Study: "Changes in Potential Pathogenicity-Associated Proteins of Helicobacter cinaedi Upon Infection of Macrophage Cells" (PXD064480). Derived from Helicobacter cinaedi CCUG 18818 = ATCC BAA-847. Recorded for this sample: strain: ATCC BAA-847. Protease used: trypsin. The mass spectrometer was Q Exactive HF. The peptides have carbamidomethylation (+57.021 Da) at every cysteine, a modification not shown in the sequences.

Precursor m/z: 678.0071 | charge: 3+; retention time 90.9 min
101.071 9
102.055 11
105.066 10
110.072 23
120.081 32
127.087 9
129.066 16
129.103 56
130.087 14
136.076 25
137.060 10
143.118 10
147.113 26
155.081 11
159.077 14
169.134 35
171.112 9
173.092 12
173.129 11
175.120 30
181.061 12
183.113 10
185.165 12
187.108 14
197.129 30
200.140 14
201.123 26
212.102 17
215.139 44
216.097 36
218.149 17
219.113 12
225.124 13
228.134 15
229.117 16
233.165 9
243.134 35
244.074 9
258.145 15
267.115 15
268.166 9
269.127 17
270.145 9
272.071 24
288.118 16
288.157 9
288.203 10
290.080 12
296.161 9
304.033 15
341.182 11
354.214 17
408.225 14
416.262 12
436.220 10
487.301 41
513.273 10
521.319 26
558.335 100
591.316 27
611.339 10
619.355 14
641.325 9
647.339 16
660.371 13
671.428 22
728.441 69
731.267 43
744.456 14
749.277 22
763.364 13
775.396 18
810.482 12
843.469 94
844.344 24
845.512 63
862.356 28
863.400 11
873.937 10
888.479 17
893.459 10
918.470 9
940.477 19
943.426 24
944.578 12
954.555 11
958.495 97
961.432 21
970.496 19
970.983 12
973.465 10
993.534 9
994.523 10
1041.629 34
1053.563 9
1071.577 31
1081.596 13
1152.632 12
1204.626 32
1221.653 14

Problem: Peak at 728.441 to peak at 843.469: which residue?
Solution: A gap of 115.028 fits asparagine (N) with deamidation, residue mass 115.027.

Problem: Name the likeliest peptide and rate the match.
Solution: ECESKDIVLDN[+0.9840]GLAAQLR
Reliability: confident

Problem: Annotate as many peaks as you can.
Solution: 101.071 Q immonium, 102.055 a1, 175.120 y1, 272.071 b2-H2O, 288.203 y2, 290.080 b2, 416.262 y3, 487.301 y4, 558.335 y5, 671.428 y6, 728.441 y7, 731.267 b6-H2O, 749.277 b6, 843.469 y8, 844.344 b7-H2O, 862.356 b7, 940.477 y9-H2O, 943.426 b8-H2O, 958.495 y9, 961.432 b8, 1053.563 y10-H2O, 1071.577 y10, 1152.632 y11-H2O

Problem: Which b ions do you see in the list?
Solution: b2, b6, b7 and b8.

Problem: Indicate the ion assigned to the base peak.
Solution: That's y5 at m/z 558.335, in other words the last 5 residues (AAQLR), charge 1+.